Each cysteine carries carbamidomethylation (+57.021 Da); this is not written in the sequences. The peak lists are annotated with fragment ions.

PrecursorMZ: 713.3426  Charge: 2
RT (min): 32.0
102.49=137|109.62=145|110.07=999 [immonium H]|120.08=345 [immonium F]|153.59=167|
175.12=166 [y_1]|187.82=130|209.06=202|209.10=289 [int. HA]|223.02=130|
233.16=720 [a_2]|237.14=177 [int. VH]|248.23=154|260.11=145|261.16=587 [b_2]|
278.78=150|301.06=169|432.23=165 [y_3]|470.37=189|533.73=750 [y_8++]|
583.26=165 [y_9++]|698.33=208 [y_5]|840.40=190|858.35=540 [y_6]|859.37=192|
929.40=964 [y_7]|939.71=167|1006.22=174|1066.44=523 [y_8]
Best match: IFVHACHEAWR
Chance of being right: 0.99
Modified residues: only the fixed ones; Molecular formula: C65H92N20O15S; Mass error: -4.6 ppm; Explained intensity: 73%; Backbone bonds with an ion: 7 of 10

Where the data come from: Sample: Nitrospira moscoviensis. Sample details: run type: fraction series; strain: M-1; genome: NZ_CP011801.1; material: cells; medium: NOB mineral salts medium with nitrite; setting: membrane bioreactor, steady state; extract: soluble protein fraction, high pH reversed-phase fractionated; fraction: high pH fraction 7. Proteolysis was carried out with trypsin. Instrument: Q Exactive.